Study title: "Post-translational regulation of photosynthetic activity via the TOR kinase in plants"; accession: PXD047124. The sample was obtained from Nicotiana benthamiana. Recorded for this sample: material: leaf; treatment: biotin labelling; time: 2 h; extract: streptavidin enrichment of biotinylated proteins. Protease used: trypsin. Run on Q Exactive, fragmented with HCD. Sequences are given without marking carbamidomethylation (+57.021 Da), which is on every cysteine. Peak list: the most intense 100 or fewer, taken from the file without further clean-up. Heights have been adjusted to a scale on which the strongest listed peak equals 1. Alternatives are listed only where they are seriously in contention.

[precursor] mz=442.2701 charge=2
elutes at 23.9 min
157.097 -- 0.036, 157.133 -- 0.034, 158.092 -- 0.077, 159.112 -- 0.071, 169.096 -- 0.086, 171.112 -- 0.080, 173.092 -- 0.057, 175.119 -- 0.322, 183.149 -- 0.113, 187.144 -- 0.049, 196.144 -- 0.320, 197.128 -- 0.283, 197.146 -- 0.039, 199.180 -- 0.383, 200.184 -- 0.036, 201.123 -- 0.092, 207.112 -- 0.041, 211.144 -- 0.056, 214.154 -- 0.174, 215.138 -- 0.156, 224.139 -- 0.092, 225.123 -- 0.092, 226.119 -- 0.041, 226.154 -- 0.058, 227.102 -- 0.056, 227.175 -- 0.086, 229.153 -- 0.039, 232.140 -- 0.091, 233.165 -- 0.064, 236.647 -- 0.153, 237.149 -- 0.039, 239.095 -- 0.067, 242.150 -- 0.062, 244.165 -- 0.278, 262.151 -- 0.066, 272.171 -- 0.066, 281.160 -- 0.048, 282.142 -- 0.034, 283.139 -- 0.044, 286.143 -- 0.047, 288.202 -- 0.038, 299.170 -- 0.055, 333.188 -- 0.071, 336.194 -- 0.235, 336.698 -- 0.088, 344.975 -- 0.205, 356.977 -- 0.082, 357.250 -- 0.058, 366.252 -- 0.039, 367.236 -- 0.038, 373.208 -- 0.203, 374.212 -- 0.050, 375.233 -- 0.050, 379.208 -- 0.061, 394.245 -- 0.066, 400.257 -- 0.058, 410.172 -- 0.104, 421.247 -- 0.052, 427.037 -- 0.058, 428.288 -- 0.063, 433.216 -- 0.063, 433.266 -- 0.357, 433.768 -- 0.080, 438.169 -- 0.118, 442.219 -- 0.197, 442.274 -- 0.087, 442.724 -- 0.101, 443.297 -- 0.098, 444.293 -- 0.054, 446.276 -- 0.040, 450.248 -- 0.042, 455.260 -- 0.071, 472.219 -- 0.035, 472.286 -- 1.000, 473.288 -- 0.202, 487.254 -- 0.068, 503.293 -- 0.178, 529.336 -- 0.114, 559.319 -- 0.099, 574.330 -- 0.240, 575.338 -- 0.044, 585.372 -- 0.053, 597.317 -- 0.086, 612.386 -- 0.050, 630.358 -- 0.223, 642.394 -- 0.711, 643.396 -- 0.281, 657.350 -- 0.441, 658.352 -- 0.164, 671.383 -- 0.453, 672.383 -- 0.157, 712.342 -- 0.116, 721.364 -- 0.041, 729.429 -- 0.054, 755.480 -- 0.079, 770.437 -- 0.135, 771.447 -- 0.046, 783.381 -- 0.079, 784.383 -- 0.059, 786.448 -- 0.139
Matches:
1. QLGLPISR (0.99)
Modified residues: none
Precursor error: -3.5 ppm
Share of listed intensity explained: 34%
Cleavages seen: 7 of 7
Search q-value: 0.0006
Order not shown by the fragments: none
Explained peaks:
ion	m/z
y4	472.29
y6	642.39
precursor-H2O^2	433.27
y1	175.12
y6 13C	643.40
y4 13C	473.29
a2	214.15
y4^2	236.65
b2-NH3	225.12
b2-H2O	224.14
precursor^2	442.27
precursor-H2O^2 13C	433.77
y7	755.48
y1-NH3	158.09
y4-NH3	455.26
y2	262.15
b4-H2O	394.25
b2	242.15
b3	299.17
y5	585.37
y3	375.23
b3-H2O	281.16
y4^2 13C	237.15
b3-NH3	282.14
Further peaks fit a co-eluting peptide: VADFGFAR (2+, m/z 441.73): b2 171.11, y4 450.25, y5 597.32, y6 712.34, y7 783.38